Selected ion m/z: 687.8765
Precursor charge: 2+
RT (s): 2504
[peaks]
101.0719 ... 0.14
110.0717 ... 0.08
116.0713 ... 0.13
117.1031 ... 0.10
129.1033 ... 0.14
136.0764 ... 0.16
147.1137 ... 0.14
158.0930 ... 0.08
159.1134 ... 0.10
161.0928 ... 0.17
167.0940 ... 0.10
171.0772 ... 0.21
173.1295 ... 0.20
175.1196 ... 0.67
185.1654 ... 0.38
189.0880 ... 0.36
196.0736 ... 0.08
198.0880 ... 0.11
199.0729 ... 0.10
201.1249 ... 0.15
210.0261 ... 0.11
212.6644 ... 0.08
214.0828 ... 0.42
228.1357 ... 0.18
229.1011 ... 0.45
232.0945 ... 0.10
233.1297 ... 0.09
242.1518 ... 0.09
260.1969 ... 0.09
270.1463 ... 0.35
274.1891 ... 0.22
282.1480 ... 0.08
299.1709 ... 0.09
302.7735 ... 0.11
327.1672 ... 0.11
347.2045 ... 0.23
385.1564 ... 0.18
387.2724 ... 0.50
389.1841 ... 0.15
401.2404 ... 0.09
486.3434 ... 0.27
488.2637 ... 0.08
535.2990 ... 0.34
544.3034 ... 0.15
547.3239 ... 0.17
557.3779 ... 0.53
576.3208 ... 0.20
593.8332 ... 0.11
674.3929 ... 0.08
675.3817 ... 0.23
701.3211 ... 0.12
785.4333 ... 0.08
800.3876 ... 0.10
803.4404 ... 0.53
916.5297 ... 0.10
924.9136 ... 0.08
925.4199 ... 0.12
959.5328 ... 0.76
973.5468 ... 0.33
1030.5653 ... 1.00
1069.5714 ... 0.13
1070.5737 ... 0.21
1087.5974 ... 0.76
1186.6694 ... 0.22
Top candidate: GSSLGGLQQTVTAR
Chance of being right: 0.99
Alternative assignments: none
Monoisotopic mass: 1373.7263 Da
Bond coverage: 9 of 13
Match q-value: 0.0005
Observed mass: 1373.738 Da
Order taken from the database: G1-S3, T10-V11, T12-A13
Explained peaks: y10 1030.5653; y1 175.1196; y7 803.4404; b3-18 214.0828; y9 973.5468; y6 675.3817; y3 347.2045; internal-LGG 228.1357; y5 547.3239; immonium Q 101.0719; b4-18 327.1672; y8 916.5297; b3 232.0945; internal-GLQ 299.1709; y1-17 158.0930; y7-18 785.4333

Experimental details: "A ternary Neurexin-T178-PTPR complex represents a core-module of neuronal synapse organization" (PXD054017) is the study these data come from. Species listed for the study: Mus musculus and Rattus norvegicus. Protease: trypsin. Fragmentation by HCD.